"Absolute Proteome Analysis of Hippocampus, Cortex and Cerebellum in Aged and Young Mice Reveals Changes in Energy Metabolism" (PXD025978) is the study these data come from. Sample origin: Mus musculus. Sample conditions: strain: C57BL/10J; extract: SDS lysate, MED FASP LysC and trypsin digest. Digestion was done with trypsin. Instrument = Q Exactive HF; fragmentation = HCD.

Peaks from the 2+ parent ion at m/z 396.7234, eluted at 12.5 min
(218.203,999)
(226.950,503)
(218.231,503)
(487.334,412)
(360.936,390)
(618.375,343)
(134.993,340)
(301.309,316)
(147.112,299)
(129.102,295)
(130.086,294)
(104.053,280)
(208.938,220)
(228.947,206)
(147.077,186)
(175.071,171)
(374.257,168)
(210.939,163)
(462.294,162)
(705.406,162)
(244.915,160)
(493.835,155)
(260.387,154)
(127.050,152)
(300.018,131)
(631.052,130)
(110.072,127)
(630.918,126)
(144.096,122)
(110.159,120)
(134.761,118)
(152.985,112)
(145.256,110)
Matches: {"SSMLARK": "99%"}
Modified residues: none
Formula: C32H61N11O10S
Monoisotopic mass: 791.4324 Da
Mass error: -0.1 ppm
Bond coverage: 4 of 6
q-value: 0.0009
Source protein: DmX-like protein 2 (Dmxl2, Q8BPN8)
Protein positions: 1302-1308
Organism: Mus musculus
Residues the ladder does not order: L4-R6
Fragment ions: {"y4": 487.33, "y5": 618.38, "y1": 147.11, "y1-H2O": 129.10, "y1-NH3": 130.09, "M immonium": 104.05, "a2": 147.08, "b2": 175.07, "y6": 705.41}